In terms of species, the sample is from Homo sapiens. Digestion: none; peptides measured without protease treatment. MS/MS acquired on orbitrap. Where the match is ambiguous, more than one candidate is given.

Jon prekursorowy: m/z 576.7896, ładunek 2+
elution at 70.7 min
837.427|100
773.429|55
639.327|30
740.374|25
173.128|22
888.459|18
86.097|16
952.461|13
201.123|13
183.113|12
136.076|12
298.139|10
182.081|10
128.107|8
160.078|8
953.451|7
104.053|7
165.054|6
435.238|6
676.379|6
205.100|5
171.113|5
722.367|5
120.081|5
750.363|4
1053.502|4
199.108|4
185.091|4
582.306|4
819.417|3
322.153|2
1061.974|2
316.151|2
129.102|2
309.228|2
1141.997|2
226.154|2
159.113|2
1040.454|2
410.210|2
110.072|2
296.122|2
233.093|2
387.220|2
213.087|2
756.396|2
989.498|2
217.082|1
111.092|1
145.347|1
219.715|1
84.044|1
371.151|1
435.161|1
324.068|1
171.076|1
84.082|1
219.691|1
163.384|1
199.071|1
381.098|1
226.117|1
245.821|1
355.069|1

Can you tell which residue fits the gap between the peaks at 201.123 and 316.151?
The peaks are 115.028 apart, matching aspartate (D) with residue mass 115.027.

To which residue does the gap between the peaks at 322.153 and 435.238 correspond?
The separation is 113.085, consistent with leucine or isoleucine (L/I) at residue mass 113.084.

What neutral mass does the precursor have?
The value is 1151.565 Da, the product of (m/z − 1.00728) and 2.

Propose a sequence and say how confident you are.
{"VTDPTGFLRM(ox)": 0.99}

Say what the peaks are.
- y7+, 837.427
- y7-CH4SO+, 773.429
- y5+, 639.327
- y6+, 740.374
- a2+, 173.128
- y8-CH4SO+, 888.459
- Imm-L/I, 86.097
- y8+, 952.461
- b2+, 201.123
- b2-H2O+, 183.113
- b3-H2O+, 298.139
- Imm-M, 104.053
- y3+, 435.238
- y6-CH4SO+, 676.379
- PT-CO internal, 171.113
- y6-H2O+, 722.367
- Imm-F, 120.081
- y9+, 1053.502
- PT internal, 199.108
- DP-CO internal, 185.091
- y4+, 582.306
- y7-H2O+, 819.417
- y2+, 322.153
- b3+, 316.151
- y7-H2O++, 410.210
- DP internal, 213.087
- y9-CH4SO+, 989.498
- TD internal, 217.082
- TD-H2O internal, 199.071

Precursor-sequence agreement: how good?
The mass error is +0.1 ppm, as the calculated m/z is 576.7895.